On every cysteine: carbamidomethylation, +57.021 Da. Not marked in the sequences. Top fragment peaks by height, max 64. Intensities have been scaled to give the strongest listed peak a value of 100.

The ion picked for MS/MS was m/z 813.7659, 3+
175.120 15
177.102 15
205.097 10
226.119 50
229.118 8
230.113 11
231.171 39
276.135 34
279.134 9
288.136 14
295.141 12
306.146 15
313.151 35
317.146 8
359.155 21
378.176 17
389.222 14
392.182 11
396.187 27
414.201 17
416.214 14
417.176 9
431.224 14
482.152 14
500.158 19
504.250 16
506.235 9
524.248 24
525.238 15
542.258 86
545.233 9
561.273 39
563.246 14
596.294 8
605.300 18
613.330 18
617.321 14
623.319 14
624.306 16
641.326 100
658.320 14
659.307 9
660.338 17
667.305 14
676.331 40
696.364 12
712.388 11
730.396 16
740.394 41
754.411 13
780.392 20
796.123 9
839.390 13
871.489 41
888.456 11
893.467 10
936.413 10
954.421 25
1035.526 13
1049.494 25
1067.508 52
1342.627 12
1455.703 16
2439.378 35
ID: GFTEQIYDIFQLLPQSTQVVL - almost certain, 99%
PTMs: none
Elemental formula: C114H175N25O34
Mass error: +1.0 ppm
Intensity explained: 53%
Cleavages seen: 11 of 20
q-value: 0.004
From protein: ATP-dependent RNA helicase eIF4A (SMACR_00367, A0A8S8ZRD4)
Observed mass: 2438.276 Da
Order not shown by the fragments: G1-F2, E4-Q5, F10-Q11, P14-V19, V20-L21
Identified fragments: 231.17 (y2 +VL); 871.49 (y8); 205.10 (b2 +GF); 306.15 (b3 +T); 563.25 (b5 +EQ); 676.33 (b6 +I); 839.39 (b7 +Y); 954.42 (b8 +D); 1067.51 (b9 +I); 1342.63 (b11 +FQ); 1455.70 (b12 +L); 288.14 (b3-H2O); 417.18 (b4-H2O); 545.23 (b5-H2O); 658.32 (b6-H2O); 659.31 (b6-NH3); 936.41 (b8-H2O); 1049.49 (b9-H2O); 177.10 (a2); 295.14 (internal PQS-H2O); 313.15 (internal PQS); 317.15 (internal QST); 359.16 (internal TEQ); 389.22 (internal IFQ); 392.18 (internal IYD); 414.20 (internal PQST); 416.21 (internal STQV); 542.26 (internal PQSTQ); 641.33 (internal PQSTQV)

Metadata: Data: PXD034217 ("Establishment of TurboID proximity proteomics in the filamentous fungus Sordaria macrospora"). Material from Sordaria macrospora was analysed. Recorded for this sample: material: mycelium; medium: Sordaria Westergaard's medium with 50 nM biotin and 40 mg/L arginine; time: 4 days growth; treatment: biotin boost 10 µM, 30 min; extract: biotin affinity purification (Strep-Tactin). Protein cleavage by trypsin. What were the spectra measured on? Q Exactive HF. Charge deconvolution was applied to those fragments whose charge was readable.